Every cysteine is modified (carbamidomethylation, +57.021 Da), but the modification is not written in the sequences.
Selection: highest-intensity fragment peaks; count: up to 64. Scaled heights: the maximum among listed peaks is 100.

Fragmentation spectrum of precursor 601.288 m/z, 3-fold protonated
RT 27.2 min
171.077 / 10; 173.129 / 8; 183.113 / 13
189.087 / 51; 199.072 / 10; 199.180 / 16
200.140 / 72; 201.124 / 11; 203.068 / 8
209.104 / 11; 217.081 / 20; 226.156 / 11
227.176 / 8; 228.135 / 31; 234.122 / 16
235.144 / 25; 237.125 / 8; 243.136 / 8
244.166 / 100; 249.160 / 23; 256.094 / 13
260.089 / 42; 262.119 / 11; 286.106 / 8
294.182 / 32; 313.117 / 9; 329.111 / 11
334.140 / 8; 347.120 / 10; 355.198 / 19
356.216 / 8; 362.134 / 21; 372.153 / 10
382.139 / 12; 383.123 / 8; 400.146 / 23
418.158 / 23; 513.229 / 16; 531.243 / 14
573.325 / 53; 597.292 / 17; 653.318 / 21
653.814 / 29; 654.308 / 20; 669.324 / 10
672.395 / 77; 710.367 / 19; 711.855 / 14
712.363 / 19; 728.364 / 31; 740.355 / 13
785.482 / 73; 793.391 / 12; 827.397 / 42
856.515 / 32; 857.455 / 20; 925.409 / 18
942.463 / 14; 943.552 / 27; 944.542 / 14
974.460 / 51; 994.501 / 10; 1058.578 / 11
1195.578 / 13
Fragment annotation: 189.087 is a(2); 199.072 is b(2)-H2O; 217.081 is b(2); 294.182 is y(2); 362.134 is b(3)-H2O; 597.292 is y(5); 653.318 is y(11)-H2O++; 653.814 is y(11)-NH3++; 710.367 is y(6); 711.855 is y(12)++; 712.363 is y(12)++ iso1; 793.391 is y(13)++; 857.455 is y(7); 994.501 is y(8); 1195.578 is y(10)
Top hit: DTYVQSNHFISSEFK 99%
Residues whose order the peaks leave open: D1-T2, V4-Q5, S6-N7, S11-E13, F14-K15
Further peaks fit a co-eluting peptide: SGDSALVSLEPK, charge 2, m/z 601.82; its peaks: 244.166 is y(2); 260.089 is b(3); 347.120 is b(4); 418.158 is b(5); 531.243 is b(6); 573.325 is y(5); 672.395 is y(6); 785.482 is y(7); 856.515 is y(8); 943.552 is y(9); 1058.578 is y(10)

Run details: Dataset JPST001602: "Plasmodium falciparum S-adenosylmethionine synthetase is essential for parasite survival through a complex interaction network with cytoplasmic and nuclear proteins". Sample conditions: organism: Plasmodium falciparum; strain: NF54; extract: streptavidin pull-down of biotinylated proteins; method: nanoLC-MS/MS Orbitrap Exploris 480 DDA positive mode. Enzyme used for proteolysis: trypsin. Precursor fragmentation: HCD.